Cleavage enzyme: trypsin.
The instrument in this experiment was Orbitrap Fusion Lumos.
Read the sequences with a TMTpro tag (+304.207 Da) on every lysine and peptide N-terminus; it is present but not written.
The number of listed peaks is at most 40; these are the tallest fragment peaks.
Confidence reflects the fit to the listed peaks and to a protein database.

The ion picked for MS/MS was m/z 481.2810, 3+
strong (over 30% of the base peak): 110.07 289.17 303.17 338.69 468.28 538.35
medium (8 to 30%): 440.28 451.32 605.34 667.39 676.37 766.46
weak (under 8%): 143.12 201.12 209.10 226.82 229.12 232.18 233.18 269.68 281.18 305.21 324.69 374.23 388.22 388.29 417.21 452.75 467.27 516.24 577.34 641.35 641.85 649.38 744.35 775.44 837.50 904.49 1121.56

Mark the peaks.
451.32 → y1+ +K
538.35 → y2+ +S
269.68 → y2++
667.39 → y3+ +E
766.46 → y4+ +V
837.50 → y5+ +A
468.28 → b1+ +Y
605.34 → b2+ +H
303.17 → b2++
676.37 → b3+ +A
338.69 → b3++
775.44 → b4+ +V
388.22 → b4++
452.75 → b5++ +E
649.38 → y3-H2O+
440.28 → a1+
577.34 → a2+
201.12 → int. VE-CO
209.10 → int. HA
229.12 → int. VE
110.07 → imm H
305.21 → whole tag

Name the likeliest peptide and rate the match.
YHAVESK
Confidence in the match: 0.99
Not ruled out: none close

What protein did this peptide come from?
DUF883 domain-containing protein (Bd1524, Q6MMU9), residues 32 to 38.

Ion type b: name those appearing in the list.
b1, b2, b3, b4 and b5.

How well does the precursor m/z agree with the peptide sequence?
Compared with the calculated m/z (481.2813), the error amounts to -0.7 ppm.

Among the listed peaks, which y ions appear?
y1, y2, y3, y4 and y5.